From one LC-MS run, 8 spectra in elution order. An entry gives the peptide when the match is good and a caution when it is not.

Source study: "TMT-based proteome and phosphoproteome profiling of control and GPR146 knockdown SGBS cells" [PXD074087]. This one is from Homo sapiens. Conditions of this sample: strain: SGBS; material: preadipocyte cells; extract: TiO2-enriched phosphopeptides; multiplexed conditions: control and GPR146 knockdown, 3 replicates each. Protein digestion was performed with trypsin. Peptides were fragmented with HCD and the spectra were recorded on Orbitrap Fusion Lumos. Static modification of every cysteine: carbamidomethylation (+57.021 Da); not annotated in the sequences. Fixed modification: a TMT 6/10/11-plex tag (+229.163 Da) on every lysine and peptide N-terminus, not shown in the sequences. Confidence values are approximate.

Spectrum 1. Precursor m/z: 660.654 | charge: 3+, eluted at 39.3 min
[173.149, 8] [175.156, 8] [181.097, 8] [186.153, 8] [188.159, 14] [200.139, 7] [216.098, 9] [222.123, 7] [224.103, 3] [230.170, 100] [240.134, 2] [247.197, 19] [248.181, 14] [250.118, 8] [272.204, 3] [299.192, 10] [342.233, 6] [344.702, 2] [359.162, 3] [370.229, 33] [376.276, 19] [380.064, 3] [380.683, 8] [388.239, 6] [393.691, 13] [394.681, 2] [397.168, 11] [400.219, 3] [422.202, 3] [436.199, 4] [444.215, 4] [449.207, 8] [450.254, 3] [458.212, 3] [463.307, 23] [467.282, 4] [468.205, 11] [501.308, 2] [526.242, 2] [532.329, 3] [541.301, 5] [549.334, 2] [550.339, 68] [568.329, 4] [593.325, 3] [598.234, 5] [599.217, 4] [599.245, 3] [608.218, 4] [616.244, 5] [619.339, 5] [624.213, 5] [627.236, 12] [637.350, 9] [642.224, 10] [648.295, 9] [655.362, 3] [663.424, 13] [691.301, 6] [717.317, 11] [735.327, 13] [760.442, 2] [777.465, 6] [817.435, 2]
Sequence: S(ph)APTS(ph)PTATNISSK
Match probability: 60%
Other possibilities: S(ph)APTSPT(ph)ATNISSK, 30%; S(ph)APTSPTAT(ph)NISSK, 10%
From protein: Inactive tyrosine-protein kinase PEAK1 (PEAK1, Q9H792)
Ions assigned under the best match:
[173.149, 8](unknown) [175.156, 8](unknown) [181.097, 8](unknown) [186.153, 8](unknown) [188.159, 14](unknown) [200.139, 7](unknown) [216.098, 9](unknown) [222.123, 7](unknown) [224.103, 3](unknown) [230.170, 100](intact tag) [240.134, 2](unknown) [247.197, 19](unknown) [248.181, 14](unknown) [250.118, 8](unknown) [272.204, 3](unknown) [299.192, 10](unknown) [342.233, 6](unknown) [344.702, 2](unknown) [359.162, 3](unknown) [370.229, 33](b2-98) [376.276, 19](y1) [380.064, 3](unknown) [380.683, 8](unknown) [388.239, 6](unknown) [393.691, 13](unknown) [394.681, 2](unknown) [397.168, 11](b1) [400.219, 3](int ATNI) [422.202, 3](unknown) [436.199, 4](unknown) [444.215, 4](unknown) [449.207, 8](unknown) [450.254, 3](unknown) [458.212, 3](unknown) [463.307, 23](y2) [467.282, 4](b3-98) [468.205, 11](b2) [501.308, 2](unknown) [526.242, 2](unknown) [532.329, 3](y3-18) [541.301, 5](unknown) [549.334, 2](unknown) [550.339, 68](y3) [568.329, 4](b4-98) [593.325, 3](unknown) [598.234, 5](unknown) [599.217, 4](unknown) [599.245, 3](unknown) [608.218, 4](unknown) [616.244, 5](unknown) [619.339, 5](unknown) [624.213, 5](unknown) [627.236, 12](unknown) [637.350, 9](unknown) [642.224, 10](unknown) [648.295, 9](b4-18) [655.362, 3](unknown) [663.424, 13](y4) [691.301, 6](unknown) [717.317, 11](unknown) [735.327, 13](b5-98) [760.442, 2](y5-17) [777.465, 6](y5) [817.435, 2](unknown)

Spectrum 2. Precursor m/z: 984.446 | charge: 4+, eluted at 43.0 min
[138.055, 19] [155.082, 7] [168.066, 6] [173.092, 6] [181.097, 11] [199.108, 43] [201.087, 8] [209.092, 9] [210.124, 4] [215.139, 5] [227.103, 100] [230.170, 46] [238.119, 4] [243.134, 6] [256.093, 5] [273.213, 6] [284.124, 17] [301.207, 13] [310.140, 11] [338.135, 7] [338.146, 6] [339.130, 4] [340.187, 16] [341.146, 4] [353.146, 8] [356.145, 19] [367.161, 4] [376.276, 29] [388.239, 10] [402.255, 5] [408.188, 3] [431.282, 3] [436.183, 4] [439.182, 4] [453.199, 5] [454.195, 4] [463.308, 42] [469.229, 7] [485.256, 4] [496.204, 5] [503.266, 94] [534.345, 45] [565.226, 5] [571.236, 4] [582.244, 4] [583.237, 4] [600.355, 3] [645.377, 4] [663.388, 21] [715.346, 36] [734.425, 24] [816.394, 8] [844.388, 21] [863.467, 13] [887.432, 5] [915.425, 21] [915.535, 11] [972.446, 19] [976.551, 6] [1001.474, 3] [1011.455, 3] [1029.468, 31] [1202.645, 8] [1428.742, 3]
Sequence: ASDPDEAGGPEGSEAVQS(ph)GTPEEPEPELEAEASK
Match probability: 35%
Other possibilities: ASDPDEAGGPEGS(ph)EAVQSGTPEEPEPELEAEASK, 35%; ASDPDEAGGPEGSEAVQSGT(ph)PEEPEPELEAEASK, 30%
From protein: Nucleolar protein 3 (NOL3, O60936)
Ions assigned under the best match:
[138.055, 19](unknown) [155.082, 7](int GP) [168.066, 6](unknown) [173.092, 6](int EA-28) [181.097, 11](int TP-18) [199.108, 43](int TP) [201.087, 8](int EA) [209.092, 9](int PE-18) [210.124, 4](unknown) [215.139, 5](int EL-28) [227.103, 100](int PE) [230.170, 46](intact tag) [238.119, 4](unknown) [243.134, 6](int EL) [256.093, 5](unknown) [273.213, 6](a1) [284.124, 17](int GPE) [301.207, 13](b1) [310.140, 11](unknown) [338.135, 7](int PEE-18) [338.146, 6](unknown) [339.130, 4](unknown) [340.187, 16](int PEL) [341.146, 4](int GGPE) [353.146, 8](unknown) [356.145, 19](int PEE) [367.161, 4](unknown) [376.276, 29](y1) [388.239, 10](b2) [402.255, 5](unknown) [408.188, 3](unknown) [431.282, 3](unknown) [436.183, 4](unknown) [439.182, 4](unknown) [453.199, 5](int PEEP) [454.195, 4](unknown) [463.308, 42](y2) [469.229, 7](int EPEL) [485.256, 4](b3-18) [496.204, 5](unknown) [503.266, 94](b3) [534.345, 45](y3) [565.226, 5](unknown) [571.236, 4](int PEGSEA) [582.244, 4](int PEEPE) [583.237, 4](unknown) [600.355, 3](unknown) [645.377, 4](y4-18) [663.388, 21](y4) [715.346, 36](b5) [734.425, 24](y5) [816.394, 8](a6) [844.388, 21](b6) [863.467, 13](y6) [887.432, 5](a7) [915.425, 21](b7) [915.535, 11](unknown) [972.446, 19](b8) [976.551, 6](y7) [1001.474, 3](a9) [1011.455, 3](b9-18) [1029.468, 31](b9) [1202.645, 8](y9) [1428.742, 3](y11)

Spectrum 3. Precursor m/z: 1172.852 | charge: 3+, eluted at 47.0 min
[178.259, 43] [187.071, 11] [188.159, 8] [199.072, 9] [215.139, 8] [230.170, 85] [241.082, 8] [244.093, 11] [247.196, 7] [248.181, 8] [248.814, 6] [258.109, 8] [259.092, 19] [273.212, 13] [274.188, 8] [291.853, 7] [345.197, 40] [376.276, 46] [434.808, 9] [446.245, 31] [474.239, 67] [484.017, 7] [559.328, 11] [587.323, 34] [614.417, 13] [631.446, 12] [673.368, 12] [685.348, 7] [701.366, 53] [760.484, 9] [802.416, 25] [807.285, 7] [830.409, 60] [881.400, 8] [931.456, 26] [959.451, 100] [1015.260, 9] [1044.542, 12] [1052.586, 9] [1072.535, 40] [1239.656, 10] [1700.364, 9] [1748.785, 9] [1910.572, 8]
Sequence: DELNEELIQEES(ph)S(ph)EDEGEYEEVRK
Match probability: 70%
Other possibilities: DELNEELIQEES(ph)SEDEGEY(ph)EEVRK, 10%; DELNEELIQEESS(ph)EDEGEY(ph)EEVRK, 10%
From protein: Ribosome quality control complex subunit NEMF (NEMF, O60524)
Ions assigned under the best match:
[178.259, 43](unknown) [187.071, 11](int EG) [188.159, 8](unknown) [199.072, 9](unknown) [215.139, 8](unknown) [230.170, 85](intact tag) [241.082, 8](int EE-18) [244.093, 11](int NE) [247.196, 7](unknown) [248.181, 8](unknown) [248.814, 6](unknown) [258.109, 8](int QE) [259.092, 19](int EE) [273.212, 13](unknown) [274.188, 8](unknown) [291.853, 7](unknown) [345.197, 40](b1) [376.276, 46](y1) [434.808, 9](unknown) [446.245, 31](a2) [474.239, 67](b2) [484.017, 7](unknown) [559.328, 11](a3) [587.323, 34](b3) [614.417, 13](y3-17) [631.446, 12](y3) [673.368, 12](a4) [685.348, 7](unknown) [701.366, 53](b4) [760.484, 9](y4) [802.416, 25](a5) [807.285, 7](unknown) [830.409, 60](b5) [881.400, 8](unknown) [931.456, 26](a6) [959.451, 100](b6) [1015.260, 9](unknown) [1044.542, 12](a7) [1052.586, 9](y6) [1072.535, 40](b7) [1239.656, 10](unknown) [1700.364, 9](unknown) [1748.785, 9](unknown) [1910.572, 8](unknown)

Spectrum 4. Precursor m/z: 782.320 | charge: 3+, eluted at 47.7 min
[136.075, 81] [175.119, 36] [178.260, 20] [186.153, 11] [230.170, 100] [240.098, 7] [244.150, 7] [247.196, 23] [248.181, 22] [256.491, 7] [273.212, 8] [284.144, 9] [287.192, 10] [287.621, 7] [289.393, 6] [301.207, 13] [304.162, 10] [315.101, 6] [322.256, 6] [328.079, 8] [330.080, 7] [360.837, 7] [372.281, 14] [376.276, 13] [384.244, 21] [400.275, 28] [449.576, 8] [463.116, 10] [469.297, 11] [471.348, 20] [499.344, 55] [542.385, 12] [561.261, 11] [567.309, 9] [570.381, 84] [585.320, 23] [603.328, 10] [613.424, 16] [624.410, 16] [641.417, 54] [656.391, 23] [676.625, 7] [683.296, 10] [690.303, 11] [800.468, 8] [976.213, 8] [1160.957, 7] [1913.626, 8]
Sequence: GLVAAYS(ph)GESDS(ph)EEEQER
Match probability: 30%
Other possibilities: GLVAAYS(ph)GES(ph)DSEEEQER, 25%; GLVAAYSGES(ph)DS(ph)EEEQER, 15%; GLVAAY(ph)SGESDS(ph)EEEQER, 10%
Ions assigned under the best match:
[136.075, 81](Y immonium) [175.119, 36](y1) [178.260, 20](unknown) [186.153, 11](unknown) [230.170, 100](intact tag) [240.098, 7](unknown) [244.150, 7](unknown) [247.196, 23](unknown) [248.181, 22](unknown) [256.491, 7](unknown) [273.212, 8](unknown) [284.144, 9](unknown) [287.192, 10](b1) [287.621, 7](unknown) [289.393, 6](unknown) [301.207, 13](unknown) [304.162, 10](y2) [315.101, 6](unknown) [322.256, 6](unknown) [328.079, 8](unknown) [330.080, 7](unknown) [360.837, 7](unknown) [372.281, 14](a2) [376.276, 13](unknown) [384.244, 21](unknown) [400.275, 28](b2) [449.576, 8](unknown) [463.116, 10](unknown) [469.297, 11](unknown) [471.348, 20](a3) [499.344, 55](b3) [542.385, 12](a4) [561.261, 11](y4) [567.309, 9](unknown) [570.381, 84](b4) [585.320, 23](unknown) [603.328, 10](unknown) [613.424, 16](a5) [624.410, 16](unknown) [641.417, 54](b5) [656.391, 23](unknown) [676.625, 7](unknown) [683.296, 10](unknown) [690.303, 11](y5) [800.468, 8](unknown) [976.213, 8](unknown) [1160.957, 7](unknown) [1913.626, 8](unknown)

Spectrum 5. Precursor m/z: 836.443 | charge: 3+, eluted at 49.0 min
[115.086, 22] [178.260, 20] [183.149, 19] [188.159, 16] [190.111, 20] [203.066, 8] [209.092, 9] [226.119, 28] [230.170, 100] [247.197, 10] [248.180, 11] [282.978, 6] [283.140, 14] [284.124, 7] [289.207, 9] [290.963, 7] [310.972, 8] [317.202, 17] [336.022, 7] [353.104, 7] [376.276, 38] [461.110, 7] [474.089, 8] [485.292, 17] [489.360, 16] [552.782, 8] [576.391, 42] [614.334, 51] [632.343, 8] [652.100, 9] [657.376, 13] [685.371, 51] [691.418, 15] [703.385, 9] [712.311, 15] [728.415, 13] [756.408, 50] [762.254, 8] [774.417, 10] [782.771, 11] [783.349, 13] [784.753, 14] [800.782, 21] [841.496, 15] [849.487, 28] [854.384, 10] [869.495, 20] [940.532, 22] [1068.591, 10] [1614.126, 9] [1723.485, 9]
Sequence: SVS(ph)EAALAQPQGPLGTDSLK
Match probability: 98%
From protein: Hormone-sensitive lipase (LIPE, Q05469)
Ions assigned:
[115.086, 22](unknown) [178.260, 20](unknown) [183.149, 19](unknown) [188.159, 16](unknown) [190.111, 20](unknown) [203.066, 8](int DS) [209.092, 9](unknown) [226.119, 28](int QP) [230.170, 100](intact tag) [247.197, 10](unknown) [248.180, 11](unknown) [282.978, 6](unknown) [283.140, 14](int PQG) [284.124, 7](unknown) [289.207, 9](a1) [290.963, 7](unknown) [310.972, 8](unknown) [317.202, 17](b1) [336.022, 7](unknown) [353.104, 7](unknown) [376.276, 38](y1) [461.110, 7](unknown) [474.089, 8](unknown) [485.292, 17](b3-98) [489.360, 16](y2) [552.782, 8](unknown) [576.391, 42](y3) [614.334, 51](b4-98) [632.343, 8](unknown) [652.100, 9](unknown) [657.376, 13](unknown) [685.371, 51](b5-98) [691.418, 15](y4) [703.385, 9](unknown) [712.311, 15](b4) [728.415, 13](unknown) [756.408, 50](b6-98) [762.254, 8](unknown) [774.417, 10](unknown) [782.771, 11](unknown) [783.349, 13](b5) [784.753, 14](unknown) [800.782, 21](unknown) [841.496, 15](unknown) [849.487, 28](y6) [854.384, 10](b6) [869.495, 20](b7-98) [940.532, 22](b8-98) [1068.591, 10](b9-98) [1614.126, 9](unknown) [1723.485, 9](unknown)

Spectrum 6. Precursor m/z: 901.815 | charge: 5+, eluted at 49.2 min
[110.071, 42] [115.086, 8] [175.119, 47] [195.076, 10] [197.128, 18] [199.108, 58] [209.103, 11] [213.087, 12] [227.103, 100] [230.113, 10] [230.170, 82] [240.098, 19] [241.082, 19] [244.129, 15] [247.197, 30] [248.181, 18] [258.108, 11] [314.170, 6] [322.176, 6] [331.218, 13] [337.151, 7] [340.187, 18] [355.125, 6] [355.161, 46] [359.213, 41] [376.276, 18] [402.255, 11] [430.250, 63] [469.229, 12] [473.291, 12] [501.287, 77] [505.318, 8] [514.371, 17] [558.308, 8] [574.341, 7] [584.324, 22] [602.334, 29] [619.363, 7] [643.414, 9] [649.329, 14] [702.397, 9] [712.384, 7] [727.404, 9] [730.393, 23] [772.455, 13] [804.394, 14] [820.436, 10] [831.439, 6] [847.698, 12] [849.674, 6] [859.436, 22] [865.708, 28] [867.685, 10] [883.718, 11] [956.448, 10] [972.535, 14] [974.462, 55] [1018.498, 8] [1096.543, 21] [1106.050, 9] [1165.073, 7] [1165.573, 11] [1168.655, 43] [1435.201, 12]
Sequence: EAATQEDPEQLPELEAHGVS(ph)ES(ph)EGEERPVAEEEILLR
Match probability: 90%
From protein: U3 small nucleolar RNA-associated protein 14 homolog A (UTP14A, Q9BVJ6)
Ions assigned:
[110.071, 42](H immonium) [115.086, 8](unknown) [175.119, 47](y1) [195.076, 10](unknown) [197.128, 18](int PV) [199.108, 58](int PE-28) [209.103, 11](int AH) [213.087, 12](int DP) [227.103, 100](int PE) [230.113, 10](int TQ) [230.170, 82](intact tag) [240.098, 19](int QE-18) [241.082, 19](unknown) [244.129, 15](int AAT) [247.197, 30](unknown) [248.181, 18](unknown) [258.108, 11](int QE) [314.170, 6](int LEA) [322.176, 6](int LPE-18) [331.218, 13](a1) [337.151, 7](int PEQ-18) [340.187, 18](int LPE) [355.125, 6](unknown) [355.161, 46](int PEQ) [359.213, 41](b1) [376.276, 18](unknown) [402.255, 11](a2) [430.250, 63](b2) [469.229, 12](int PELE) [473.291, 12](a3) [501.287, 77](b3) [505.318, 8](unknown) [514.371, 17](y4) [558.308, 8](unknown) [574.341, 7](a4) [584.324, 22](b4-18) [602.334, 29](b4) [619.363, 7](unknown) [643.414, 9](y5) [649.329, 14](unknown) [702.397, 9](a5) [712.384, 7](b5-18) [727.404, 9](y12^2) [730.393, 23](b5) [772.455, 13](y6) [804.394, 14](unknown) [820.436, 10](y14^2) [831.439, 6](a6) [847.698, 12](unknown) [849.674, 6](unknown) [859.436, 22](b6) [865.708, 28](unknown) [867.685, 10](unknown) [883.718, 11](unknown) [956.448, 10](b7-18) [972.535, 14](y8) [974.462, 55](b7) [1018.498, 8](unknown) [1096.543, 21](unknown) [1106.050, 9](unknown) [1165.073, 7](unknown) [1165.573, 11](unknown) [1168.655, 43](y10) [1435.201, 12](unknown)

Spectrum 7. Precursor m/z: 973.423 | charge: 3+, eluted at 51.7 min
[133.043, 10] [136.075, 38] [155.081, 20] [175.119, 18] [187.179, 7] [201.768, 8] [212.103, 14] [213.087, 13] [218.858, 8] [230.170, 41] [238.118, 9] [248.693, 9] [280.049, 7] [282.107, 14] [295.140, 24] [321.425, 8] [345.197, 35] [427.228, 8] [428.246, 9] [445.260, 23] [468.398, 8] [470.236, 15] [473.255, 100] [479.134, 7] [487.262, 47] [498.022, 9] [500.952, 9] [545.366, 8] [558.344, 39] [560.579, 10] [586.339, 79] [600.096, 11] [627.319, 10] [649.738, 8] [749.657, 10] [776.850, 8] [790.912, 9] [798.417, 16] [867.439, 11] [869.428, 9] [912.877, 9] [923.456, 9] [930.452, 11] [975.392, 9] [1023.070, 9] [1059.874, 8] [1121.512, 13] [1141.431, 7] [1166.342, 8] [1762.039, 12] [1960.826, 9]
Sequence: DQLPDCYS(ph)TT(ph)PGGTLYATTPGGTR
Match probability: 20%
Other possibilities: DQLPDCYSTT(ph)PGGT(ph)LYATTPGGTR, 20%; DQLPDCYST(ph)T(ph)PGGTLYATTPGGTR, 15%; DQLPDCYSTTPGGTLY(ph)ATT(ph)PGGTR, 5%
Ions assigned under the best match:
[133.043, 10](C(cam) immonium) [136.075, 38](Y immonium) [155.081, 20](int PG) [175.119, 18](y1) [187.179, 7](unknown) [201.768, 8](unknown) [212.103, 14](int PGG) [213.087, 13](int PD) [218.858, 8](unknown) [230.170, 41](intact tag) [238.118, 9](unknown) [248.693, 9](unknown) [280.049, 7](unknown) [282.107, 14](unknown) [295.140, 24](unknown) [321.425, 8](unknown) [345.197, 35](b1) [427.228, 8](unknown) [428.246, 9](unknown) [445.260, 23](a2) [468.398, 8](unknown) [470.236, 15](y5-17) [473.255, 100](b2) [479.134, 7](unknown) [487.262, 47](y5) [498.022, 9](unknown) [500.952, 9](unknown) [545.366, 8](unknown) [558.344, 39](a3) [560.579, 10](unknown) [586.339, 79](b3) [600.096, 11](unknown) [627.319, 10](unknown) [649.738, 8](unknown) [749.657, 10](unknown) [776.850, 8](unknown) [790.912, 9](unknown) [798.417, 16](b5) [867.439, 11](unknown) [869.428, 9](unknown) [912.877, 9](unknown) [923.456, 9](y9) [930.452, 11](unknown) [975.392, 9](unknown) [1023.070, 9](unknown) [1059.874, 8](unknown) [1121.512, 13](b7) [1141.431, 7](unknown) [1166.342, 8](unknown) [1762.039, 12](unknown) [1960.826, 9](unknown)

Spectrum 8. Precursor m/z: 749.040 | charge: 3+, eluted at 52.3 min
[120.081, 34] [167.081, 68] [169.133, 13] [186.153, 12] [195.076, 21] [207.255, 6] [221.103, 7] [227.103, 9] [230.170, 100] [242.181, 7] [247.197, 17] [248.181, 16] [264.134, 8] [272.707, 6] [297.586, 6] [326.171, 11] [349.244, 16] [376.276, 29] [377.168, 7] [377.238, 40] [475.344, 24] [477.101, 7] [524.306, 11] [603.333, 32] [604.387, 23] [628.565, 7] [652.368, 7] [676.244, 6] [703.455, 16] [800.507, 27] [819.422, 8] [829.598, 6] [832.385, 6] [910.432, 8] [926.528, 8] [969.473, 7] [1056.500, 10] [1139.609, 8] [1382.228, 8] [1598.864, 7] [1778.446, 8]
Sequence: FPEFCSS(ph)PSPPVEVK
Match probability: 55%
Other possibilities: FPEFCSSPS(ph)PPVEVK, 35%; FPEFCS(ph)SPSPPVEVK, 10%
From protein: Integrator complex subunit 3 (INTS3, Q68E01)
Ions assigned under the best match:
[120.081, 34](F immonium) [167.081, 68](unknown) [169.133, 13](unknown) [186.153, 12](unknown) [195.076, 21](unknown) [207.255, 6](unknown) [221.103, 7](unknown) [227.103, 9](unknown) [230.170, 100](intact tag) [242.181, 7](unknown) [247.197, 17](unknown) [248.181, 16](unknown) [264.134, 8](unknown) [272.707, 6](unknown) [297.586, 6](unknown) [326.171, 11](int PVE) [349.244, 16](a1) [376.276, 29](y1) [377.168, 7](unknown) [377.238, 40](b1) [475.344, 24](y2) [477.101, 7](unknown) [524.306, 11](unknown) [603.333, 32](b3) [604.387, 23](y3) [628.565, 7](unknown) [652.368, 7](unknown) [676.244, 6](unknown) [703.455, 16](y4) [800.507, 27](y5) [819.422, 8](unknown) [829.598, 6](unknown) [832.385, 6](unknown) [910.432, 8](b5) [926.528, 8](unknown) [969.473, 7](unknown) [1056.500, 10](unknown) [1139.609, 8](unknown) [1382.228, 8](unknown) [1598.864, 7](unknown) [1778.446, 8](unknown)